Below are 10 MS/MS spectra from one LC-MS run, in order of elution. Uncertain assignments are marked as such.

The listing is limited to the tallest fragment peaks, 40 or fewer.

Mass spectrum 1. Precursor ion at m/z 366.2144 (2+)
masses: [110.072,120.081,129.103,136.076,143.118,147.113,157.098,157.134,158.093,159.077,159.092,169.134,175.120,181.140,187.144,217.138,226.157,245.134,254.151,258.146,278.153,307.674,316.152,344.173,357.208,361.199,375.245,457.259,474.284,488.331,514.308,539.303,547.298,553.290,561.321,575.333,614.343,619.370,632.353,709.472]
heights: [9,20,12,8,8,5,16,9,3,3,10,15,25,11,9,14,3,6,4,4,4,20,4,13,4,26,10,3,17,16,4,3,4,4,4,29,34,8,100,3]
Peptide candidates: {"VAAAHPR(+10)": "55%"}
Neutral mass: 730.414 Da
Fragment ions:
110.072  imm. H
143.118  a2
357.208  precursor-18(2+)
547.298  b6
561.321  y5
632.353  y6

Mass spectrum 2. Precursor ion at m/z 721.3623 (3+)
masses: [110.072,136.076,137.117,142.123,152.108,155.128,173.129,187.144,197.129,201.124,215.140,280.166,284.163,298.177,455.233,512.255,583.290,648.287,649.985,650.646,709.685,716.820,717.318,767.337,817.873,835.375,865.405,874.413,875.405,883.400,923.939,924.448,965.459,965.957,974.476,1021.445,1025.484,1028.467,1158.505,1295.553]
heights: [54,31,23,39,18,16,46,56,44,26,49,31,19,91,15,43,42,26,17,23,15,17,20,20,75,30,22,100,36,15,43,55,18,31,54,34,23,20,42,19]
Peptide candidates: {"LTTVLTTHHHWDHAGGNEK(+8)": "99%"}
Chemical formula: C88[13C]6H140N28[15N]2O29
Theoretical neutral mass: 2161.0544 Da
From protein: Hydroxyacylglutathione hydrolase, mitochondrial (HAGH, Q16775)
Neutral mass: 2161.065 Da
Fragment ions:
110.072  imm. H
137.117  y1-18
155.128  y1
173.129  int TV-28
187.144  a2
197.129  b2-18
201.124  int TV
215.140  b2
298.177  b3-18
455.233  y4
512.255  y5
583.290  y6
648.287  y11(2+)
716.820  y12(2+)
717.318  y12(2+) M+1
767.337  y13(2+)
817.873  y14(2+)
835.375  y8
865.405  y15-18(2+)
874.413  y15(2+)
923.939  y16(2+)
924.448  y16(2+) M+1
965.459  y17-18(2+)
965.957  y17-17(2+)
974.476  y17(2+)
1021.445  y9
1158.505  y10
1295.553  y11

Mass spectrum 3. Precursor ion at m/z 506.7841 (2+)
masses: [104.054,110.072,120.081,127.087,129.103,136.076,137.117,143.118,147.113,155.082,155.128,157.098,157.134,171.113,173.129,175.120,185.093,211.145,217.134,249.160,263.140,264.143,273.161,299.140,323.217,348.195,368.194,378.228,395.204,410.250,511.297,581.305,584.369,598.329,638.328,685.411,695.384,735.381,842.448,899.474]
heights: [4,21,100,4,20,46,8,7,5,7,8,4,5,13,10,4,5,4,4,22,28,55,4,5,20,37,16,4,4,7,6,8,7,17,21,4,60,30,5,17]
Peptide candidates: {"IGFPSTSPAK(+8)": "99%"}
Chemical formula: C40[13C]6H73N9[15N]2O14
Theoretical neutral mass: 1011.5480 Da
From protein: CAP-Gly domain-containing linker protein 2 (CLIP2, Q9UDT6)
Neutral mass: 1011.554 Da
Fragment ions:
120.081  imm. F
137.117  y1-18
143.118  a2
155.128  y1
157.098  int PS-28
171.113  b2
185.093  int PS
323.217  y3
348.195  y7(2+)
410.250  y4
511.297  y5
581.305  y6-17
598.329  y6
695.384  y7
842.448  y8
899.474  y9

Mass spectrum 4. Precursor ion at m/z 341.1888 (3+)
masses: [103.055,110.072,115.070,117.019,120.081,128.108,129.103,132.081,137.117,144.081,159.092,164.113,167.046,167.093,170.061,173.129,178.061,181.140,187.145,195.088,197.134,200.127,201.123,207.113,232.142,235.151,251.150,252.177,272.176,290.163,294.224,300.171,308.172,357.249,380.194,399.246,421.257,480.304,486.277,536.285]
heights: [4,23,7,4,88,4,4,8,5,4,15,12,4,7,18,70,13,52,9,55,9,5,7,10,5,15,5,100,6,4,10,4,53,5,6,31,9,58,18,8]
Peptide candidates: {"GHLLDSFAR(+6)": "99%"}
Chemical formula: C39[13C]6H70N14O13
Theoretical neutral mass: 1020.5448 Da
From protein: Xaa-Pro aminopeptidase 1 (XPNPEP1, Q9NQW7)
Neutral mass: 1020.545 Da
Fragment ions:
110.072  imm. H
120.081  imm. F
164.113  y1-17
167.093  a2
181.140  y1
195.088  b2
200.127  y3(2+)
235.151  y2-17
251.150  int HL
252.177  y2
290.163  b3-18
308.172  b3
399.246  y3
421.257  b4
486.277  y4
536.285  b5

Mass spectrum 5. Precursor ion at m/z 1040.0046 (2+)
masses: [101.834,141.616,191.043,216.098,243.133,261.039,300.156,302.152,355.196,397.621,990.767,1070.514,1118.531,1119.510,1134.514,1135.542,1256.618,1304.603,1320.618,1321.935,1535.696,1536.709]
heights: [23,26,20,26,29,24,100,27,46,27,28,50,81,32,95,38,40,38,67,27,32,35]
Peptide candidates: {"LEGMLSQSVSSQYNM(ox)AGVR(+6)": "85%"}
Chemical formula: C79[13C]6H141N25O31S2
Theoretical neutral mass: 2077.9868 Da
From protein: Methylosome subunit pICln (CLNS1A, P54105)
Neutral mass: 2077.995 Da
Fragment ions:
243.133  b2
300.156  b3
302.152  int GML
1070.514  y10-64
1119.510  b11
1134.514  y10
1256.618  y12-64
1320.618  y12
1535.696  y14
1536.709  y14 M+1

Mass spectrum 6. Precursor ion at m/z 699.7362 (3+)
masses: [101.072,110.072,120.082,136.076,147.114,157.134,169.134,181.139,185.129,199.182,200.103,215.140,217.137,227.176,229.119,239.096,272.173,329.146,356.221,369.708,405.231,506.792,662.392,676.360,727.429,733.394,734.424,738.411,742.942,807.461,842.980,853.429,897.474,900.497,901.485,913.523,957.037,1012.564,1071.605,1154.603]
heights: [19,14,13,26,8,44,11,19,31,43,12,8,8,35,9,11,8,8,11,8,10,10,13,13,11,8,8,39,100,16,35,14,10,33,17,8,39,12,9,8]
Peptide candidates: {"AILDAEPGPR(+6)PALQPSPSIR(+6)": "90%"}
Chemical formula: C80[13C]12H153N27O28
Theoretical neutral mass: 2096.1781 Da
From protein: TBC1 domain family member 10A (TBC1D10A, Q9BXI6)
Neutral mass: 2096.187 Da
Fragment ions:
101.072  imm. Q
157.134  a2
181.139  y1
185.129  b2
199.182  int IL-28
227.176  int IL
229.119  int LD
662.392  y6
734.424  y14-17(2+)
742.942  y14(2+)
807.461  y15(2+)
842.980  y16(2+)
900.497  y17(2+)
957.037  y18(2+)

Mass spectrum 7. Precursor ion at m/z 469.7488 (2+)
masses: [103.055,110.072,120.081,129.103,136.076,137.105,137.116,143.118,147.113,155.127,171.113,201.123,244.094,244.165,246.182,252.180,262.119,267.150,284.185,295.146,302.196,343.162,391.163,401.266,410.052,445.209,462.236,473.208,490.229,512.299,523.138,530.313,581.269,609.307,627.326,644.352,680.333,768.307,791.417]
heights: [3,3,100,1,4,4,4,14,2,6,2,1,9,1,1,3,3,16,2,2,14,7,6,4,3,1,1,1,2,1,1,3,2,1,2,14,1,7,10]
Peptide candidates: {"FFNEVFK(+8)": "99%"}
Chemical formula: C41[13C]6H63N7[15N]2O11
Theoretical neutral mass: 937.4789 Da
From protein: Carnitine O-palmitoyltransferase 2, mitochondrial (CPT2, P23786)
Neutral mass: 937.483 Da
Fragment ions:
120.081  imm. F
137.116  y1-18
155.127  y1
244.094  int NE
262.119  int FN
267.150  a2
284.185  y2-18
295.146  b2
302.196  y2
343.162  int NEV
391.163  int FNE
401.266  y3
490.229  int FNEV
512.299  y4-18
530.313  y4
627.326  y5-17
644.352  y5
791.417  y6

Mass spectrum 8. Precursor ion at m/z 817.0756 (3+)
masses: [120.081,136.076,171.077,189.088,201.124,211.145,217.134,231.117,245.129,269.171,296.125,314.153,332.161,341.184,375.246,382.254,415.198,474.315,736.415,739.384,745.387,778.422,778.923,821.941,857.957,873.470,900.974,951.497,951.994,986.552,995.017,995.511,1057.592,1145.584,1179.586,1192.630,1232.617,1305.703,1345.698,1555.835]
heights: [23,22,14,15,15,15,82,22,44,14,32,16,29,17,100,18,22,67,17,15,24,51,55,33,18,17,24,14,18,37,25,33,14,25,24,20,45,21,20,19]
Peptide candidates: {"ESPFSTSASPLLSGSQHFDVPPR(+6)": "99%"}
Chemical formula: C102[13C]6H163N29O36
Theoretical neutral mass: 2448.2017 Da
From protein: Exportin-1 (XPO1, O14980)
Neutral mass: 2448.205 Da
Fragment ions:
120.081  imm. F
189.088  a2
201.124  int LS
211.145  int PL
217.134  int PF-28
245.129  int PF
296.125  b3-18
314.153  int SPF-18
332.161  int SPF
375.246  y3
474.315  y4
736.415  y6
778.422  y14(2+)
778.923  y14(2+) M+1
821.941  y15(2+)
873.470  y7
900.974  y17(2+)
951.497  y18(2+)
951.994  y18(2+) M+1
995.017  y19(2+)
995.511  y19(2+) M+1
1145.584  y10
1232.617  y11
1345.698  y12
1555.835  y14

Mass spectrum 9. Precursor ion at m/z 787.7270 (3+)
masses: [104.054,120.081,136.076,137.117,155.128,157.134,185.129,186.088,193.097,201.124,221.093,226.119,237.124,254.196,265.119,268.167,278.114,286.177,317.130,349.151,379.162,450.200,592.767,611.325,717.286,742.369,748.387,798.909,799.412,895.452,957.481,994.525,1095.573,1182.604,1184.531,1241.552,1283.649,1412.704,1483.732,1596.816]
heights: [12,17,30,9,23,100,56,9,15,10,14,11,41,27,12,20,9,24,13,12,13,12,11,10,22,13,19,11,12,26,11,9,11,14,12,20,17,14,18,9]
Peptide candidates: {"AITYNAMLAETSTVFHQNDVK(+8)": "99%"}
Chemical formula: C97[13C]6H161N25[15N]2O34S
Theoretical neutral mass: 2360.1562 Da
From protein: Transmembrane protein 70, mitochondrial (TMEM70, Q9BUB7)
Neutral mass: 2360.159 Da
Fragment ions:
104.054  imm. M
120.081  imm. F
136.076  imm. Y
137.117  y1-18
155.128  y1
157.134  a2
185.129  b2
186.088  int NA
201.124  int TV
237.124  int TY-28
254.196  y2
265.119  int TY
268.167  b3-18
278.114  int YN
286.177  b3
317.130  int NAM
349.151  int YNA
379.162  int TYN
450.200  int TYNA
611.325  y5
742.369  y13(2+)
748.387  y6
798.909  y14(2+)
799.412  y14(2+) M+1
895.452  y7
994.525  y8
1095.573  y9
1182.604  y10
1283.649  y11
1412.704  y12
1483.732  y13
1596.816  y14

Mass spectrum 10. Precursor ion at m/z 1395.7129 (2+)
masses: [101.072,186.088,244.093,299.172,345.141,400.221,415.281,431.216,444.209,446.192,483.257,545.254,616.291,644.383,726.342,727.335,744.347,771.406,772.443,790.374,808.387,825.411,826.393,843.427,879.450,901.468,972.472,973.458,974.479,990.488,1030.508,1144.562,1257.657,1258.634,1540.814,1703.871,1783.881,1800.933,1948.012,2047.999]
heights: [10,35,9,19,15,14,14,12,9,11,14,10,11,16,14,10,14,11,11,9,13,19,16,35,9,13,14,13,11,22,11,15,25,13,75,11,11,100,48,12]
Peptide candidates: {"GQLTTDQVFPYPSVLNEEQTQFLK(+8)": "99%"}
Chemical formula: C120[13C]6H192N28[15N]2O41
Theoretical neutral mass: 2789.4003 Da
From protein: Very long-chain specific acyl-CoA dehydrogenase, mitochondrial (ACADVL, P49748)
Neutral mass: 2789.411 Da
Fragment ions:
101.072  imm. Q
186.088  b2
244.093  int DQ
299.172  b3
345.141  int TDQ
400.221  b4
415.281  y3
431.216  int LTTD
444.209  int TDQV
446.192  int TTDQ
483.257  b5-18
616.291  b6
644.383  y5
726.342  b7-18
727.335  b7-17
744.347  b7
772.443  y6
825.411  b8-18
826.393  b8-17
843.427  b8
972.472  b9-18
973.458  b9-17
990.488  b9
1144.562  y9
1257.657  y10
1540.814  y13
1703.871  y14
1783.881  y15-17
1800.933  y15
1948.012  y16

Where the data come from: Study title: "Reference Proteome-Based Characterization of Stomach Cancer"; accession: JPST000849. Derived from Homo sapiens. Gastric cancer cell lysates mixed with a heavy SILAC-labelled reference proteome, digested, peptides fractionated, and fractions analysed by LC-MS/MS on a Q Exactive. Sample details: strain: SNU-16; material: cells; health: stomach cancer; fraction: fraction 6. The enzyme used for digestion was trypsin. Measured on Q Exactive (HCD).